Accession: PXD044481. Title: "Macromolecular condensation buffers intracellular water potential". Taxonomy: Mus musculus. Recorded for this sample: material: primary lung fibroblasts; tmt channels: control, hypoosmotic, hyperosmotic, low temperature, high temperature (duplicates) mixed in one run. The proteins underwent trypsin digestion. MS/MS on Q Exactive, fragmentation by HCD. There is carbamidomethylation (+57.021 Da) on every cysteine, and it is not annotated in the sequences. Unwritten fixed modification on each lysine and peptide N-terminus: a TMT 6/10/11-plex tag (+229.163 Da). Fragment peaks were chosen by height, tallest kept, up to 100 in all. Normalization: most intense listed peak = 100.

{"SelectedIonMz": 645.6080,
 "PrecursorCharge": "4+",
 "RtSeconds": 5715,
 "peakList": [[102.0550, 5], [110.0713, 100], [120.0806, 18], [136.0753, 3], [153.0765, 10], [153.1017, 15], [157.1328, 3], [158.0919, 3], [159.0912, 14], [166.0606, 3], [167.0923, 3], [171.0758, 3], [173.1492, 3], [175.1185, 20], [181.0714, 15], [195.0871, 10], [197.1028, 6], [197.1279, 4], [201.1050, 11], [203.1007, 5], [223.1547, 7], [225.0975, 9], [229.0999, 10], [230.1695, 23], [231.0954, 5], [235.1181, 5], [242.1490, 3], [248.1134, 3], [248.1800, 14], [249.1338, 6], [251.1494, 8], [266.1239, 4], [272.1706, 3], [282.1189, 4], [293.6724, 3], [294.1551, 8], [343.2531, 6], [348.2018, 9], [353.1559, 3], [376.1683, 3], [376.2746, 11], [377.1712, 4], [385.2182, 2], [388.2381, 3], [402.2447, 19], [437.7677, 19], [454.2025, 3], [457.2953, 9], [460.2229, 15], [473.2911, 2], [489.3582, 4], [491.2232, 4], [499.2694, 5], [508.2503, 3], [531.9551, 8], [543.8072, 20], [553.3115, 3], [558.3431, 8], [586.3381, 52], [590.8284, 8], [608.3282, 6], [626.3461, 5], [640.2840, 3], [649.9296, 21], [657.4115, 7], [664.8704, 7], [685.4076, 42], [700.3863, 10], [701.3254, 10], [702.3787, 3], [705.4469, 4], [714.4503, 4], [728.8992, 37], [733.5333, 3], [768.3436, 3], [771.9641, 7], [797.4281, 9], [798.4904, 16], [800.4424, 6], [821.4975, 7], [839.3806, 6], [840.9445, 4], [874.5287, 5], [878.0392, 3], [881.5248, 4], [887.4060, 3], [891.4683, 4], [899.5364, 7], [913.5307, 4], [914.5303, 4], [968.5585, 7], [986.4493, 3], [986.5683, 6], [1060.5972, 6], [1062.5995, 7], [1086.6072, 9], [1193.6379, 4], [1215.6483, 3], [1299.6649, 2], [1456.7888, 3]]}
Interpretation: LNEVITSHGAIEPDKDNIR
Match probability: 99%
Also possible: none found
PTMs: only the fixed ones
Chemical formula: C106[13C]8H189N29[15N]2O36
Mass error: -3.5 ppm
Backbone bonds with an ion: 15 of 18
Protein match: Glycylpeptide N-tetradecanoyltransferase 2 (Nmt2, O70311)
Protein positions: 161-179
Residues whose order the peaks leave open: P13-D14, K15-D16, N17-I18
Marked peaks: 102.0550 (imm(E)); 110.0713 (imm(H)); 158.0919 (y1-NH3); 167.0923 (int. HG-CO); 175.1185 (y1); 195.0871 (int. HG); 197.1028 (int. SH-CO); 225.0975 (int. SH); 230.1695 (intact tag); 242.1490 (int. GAI); 266.1239 (int. HGA); 282.1189 (int. SHG); 343.2531 (b1); 353.1559 (int. SHGA); 385.2182 (y3-NH3); 402.2447 (y3); 437.7677 (y5++); 457.2953 (b2); 473.2911 (int. DK); 531.9551 (y12+++); 543.8072 (y7++); 553.3115 (b8-H2O++); 558.3431 (a3); 586.3381 (b3); 590.8284 (b9++); 608.3282 (y8++); 626.3461 (b10++); 657.4115 (a4); 664.8704 (y9++); 685.4076 (b4); 700.3863 (y10++); 728.8992 (y11++); 797.4281 (y12++); 798.4904 (b5); 840.9445 (y13++); 874.5287 (y5); 881.5248 (b6-H2O); 891.4683 (y14++); 899.5364 (b6); 968.5585 (b7-H2O); 986.5683 (b7); 1086.6072 (y7); 1215.6483 (y8); 1456.7888 (y11)